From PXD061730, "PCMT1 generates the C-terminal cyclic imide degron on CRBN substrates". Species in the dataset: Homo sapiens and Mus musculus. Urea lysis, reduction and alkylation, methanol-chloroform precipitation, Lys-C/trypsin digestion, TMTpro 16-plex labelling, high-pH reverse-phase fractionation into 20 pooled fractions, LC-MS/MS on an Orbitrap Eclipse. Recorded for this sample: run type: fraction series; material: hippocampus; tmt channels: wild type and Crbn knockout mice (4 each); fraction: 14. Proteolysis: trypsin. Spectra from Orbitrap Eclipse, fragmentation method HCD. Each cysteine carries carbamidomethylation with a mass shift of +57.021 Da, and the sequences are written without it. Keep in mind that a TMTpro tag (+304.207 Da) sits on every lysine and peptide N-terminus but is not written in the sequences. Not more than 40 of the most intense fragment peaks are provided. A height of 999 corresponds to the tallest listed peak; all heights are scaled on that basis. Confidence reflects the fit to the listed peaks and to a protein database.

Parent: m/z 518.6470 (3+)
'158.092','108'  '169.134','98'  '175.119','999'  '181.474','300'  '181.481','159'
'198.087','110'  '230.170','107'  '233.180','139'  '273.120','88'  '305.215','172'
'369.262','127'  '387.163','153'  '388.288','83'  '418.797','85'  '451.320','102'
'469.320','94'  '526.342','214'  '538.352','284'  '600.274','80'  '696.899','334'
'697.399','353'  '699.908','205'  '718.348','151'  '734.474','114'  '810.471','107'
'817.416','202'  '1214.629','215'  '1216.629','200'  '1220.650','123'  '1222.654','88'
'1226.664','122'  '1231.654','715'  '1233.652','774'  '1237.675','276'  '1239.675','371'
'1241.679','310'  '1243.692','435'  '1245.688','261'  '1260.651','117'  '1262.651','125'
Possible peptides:
1. KVTNVNDR | 0.99
Theoretical neutral mass: 1552.9182 Da
Error: +0.6 ppm
Cleavages seen: 5 of 7
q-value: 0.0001
Protein: WAS/WASL-interacting protein family member 2 (Wipf2, Q6PEV3)
Stretches of unproven order: V5-D7
Identified fragments:
- 158.092: y1-NH3
- 175.119: y1
- 273.120: y2-NH3
- 305.215: whole tag
- 369.262: b1 2+
- 387.163: y3-NH3
- 418.797: b2 2+
- 469.320: b3 2+
- 526.342: b4 2+
- 600.274: y5-NH3
- 718.348: y6
- 817.416: y7